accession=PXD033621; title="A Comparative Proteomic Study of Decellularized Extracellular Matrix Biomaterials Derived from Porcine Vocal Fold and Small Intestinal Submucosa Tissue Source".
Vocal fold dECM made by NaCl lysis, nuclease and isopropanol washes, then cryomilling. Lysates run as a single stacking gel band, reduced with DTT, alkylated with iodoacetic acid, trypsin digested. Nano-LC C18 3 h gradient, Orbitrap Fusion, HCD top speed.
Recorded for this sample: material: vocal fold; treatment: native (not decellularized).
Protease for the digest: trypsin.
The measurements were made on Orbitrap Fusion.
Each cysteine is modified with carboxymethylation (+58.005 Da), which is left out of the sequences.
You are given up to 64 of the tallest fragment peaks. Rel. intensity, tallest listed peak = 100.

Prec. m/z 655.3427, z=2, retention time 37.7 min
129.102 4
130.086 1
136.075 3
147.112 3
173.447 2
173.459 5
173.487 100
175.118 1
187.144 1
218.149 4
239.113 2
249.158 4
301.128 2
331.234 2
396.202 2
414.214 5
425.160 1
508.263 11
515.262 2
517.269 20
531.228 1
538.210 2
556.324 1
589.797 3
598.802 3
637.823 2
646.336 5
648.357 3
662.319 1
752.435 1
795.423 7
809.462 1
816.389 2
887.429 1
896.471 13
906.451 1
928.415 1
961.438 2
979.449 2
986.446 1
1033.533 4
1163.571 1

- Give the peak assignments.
  y1-H2O 129.102, y1-NH3 130.086, imm(Y) 136.075, y1 147.112, y2 218.149, internal HT 239.113, a2 249.158, internal YH 301.128, y3 331.234, b3-H2O 396.202, b3 414.214, y9-H2O^2 508.263, b4 515.262, y9^2 517.269, y10-H2O^2 589.797, y10^2 598.802, prec-H2O^2 646.336, y6 648.357, y7 795.423, y8 896.471, b8-H2O 961.438, b8 979.449, y9 1033.533, b10 1163.571

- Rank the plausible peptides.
  LYHTFSTEIAK - high, 99%

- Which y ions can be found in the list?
  y1, y2, y3, y6, y7, y8, y9 and y10.

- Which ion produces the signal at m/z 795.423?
  The peak at m/z 795.423 is y7: the last 7 residues (FSTEIAK), charge 1+.

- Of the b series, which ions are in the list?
  b3, b4, b8 and b10.

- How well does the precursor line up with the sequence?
  Error in ppm: -0.4 (calculated m/z 655.3430).